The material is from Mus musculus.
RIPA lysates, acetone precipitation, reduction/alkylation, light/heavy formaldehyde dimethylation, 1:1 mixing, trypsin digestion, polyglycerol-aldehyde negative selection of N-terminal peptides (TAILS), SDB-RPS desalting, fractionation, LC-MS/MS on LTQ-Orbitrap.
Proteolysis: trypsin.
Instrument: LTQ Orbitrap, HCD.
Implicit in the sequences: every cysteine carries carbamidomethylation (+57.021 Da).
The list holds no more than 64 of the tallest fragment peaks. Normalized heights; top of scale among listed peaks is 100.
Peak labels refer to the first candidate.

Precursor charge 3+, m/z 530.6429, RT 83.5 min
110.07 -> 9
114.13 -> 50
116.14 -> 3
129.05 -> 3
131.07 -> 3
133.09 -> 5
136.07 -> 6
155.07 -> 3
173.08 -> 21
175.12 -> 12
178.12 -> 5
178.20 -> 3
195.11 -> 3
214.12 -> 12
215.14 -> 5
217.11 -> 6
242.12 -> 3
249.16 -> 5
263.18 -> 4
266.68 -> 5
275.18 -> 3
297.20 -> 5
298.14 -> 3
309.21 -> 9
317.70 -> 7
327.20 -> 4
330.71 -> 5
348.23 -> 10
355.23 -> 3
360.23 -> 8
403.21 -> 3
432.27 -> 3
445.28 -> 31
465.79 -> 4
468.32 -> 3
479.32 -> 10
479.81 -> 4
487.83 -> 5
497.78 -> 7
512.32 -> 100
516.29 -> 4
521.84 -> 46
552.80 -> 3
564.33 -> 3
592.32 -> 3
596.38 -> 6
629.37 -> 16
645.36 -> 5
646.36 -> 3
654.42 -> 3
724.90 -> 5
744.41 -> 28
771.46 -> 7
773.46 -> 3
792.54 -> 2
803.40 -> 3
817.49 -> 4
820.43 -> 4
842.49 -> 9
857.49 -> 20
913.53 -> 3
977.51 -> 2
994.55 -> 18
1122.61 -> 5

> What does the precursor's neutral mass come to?
1588.907 Da [(m/z − 1.00728) × 3].

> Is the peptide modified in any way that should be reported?
Yes, specifically dimethylation on the N-terminus.

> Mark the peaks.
{"175.12": "y1", "403.21": "y3", "516.29": "y4", "629.37": "y5", "744.41": "y6", "857.49": "y7", "994.55": "y8", "497.78": "y8++", "1122.61": "y9", "724.90": "y12++", "355.23": "b3", "468.32": "b4", "596.38": "b5", "977.51": "y8-NH3", "552.80": "y9-H2O++", "114.13": "a1", "327.20": "internal-VNL", "110.07": "Imm-H"}

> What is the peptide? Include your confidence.
(me2)-LVNLQHLDLLNNR (probable, 90%)

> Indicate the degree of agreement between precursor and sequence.
The computed m/z is 530.6423; the error is therefore +1.2 ppm.

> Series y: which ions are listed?
y1, y3, y4, y5, y6, y7, y8, y9 and y12.

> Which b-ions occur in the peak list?
b3, b4 and b5.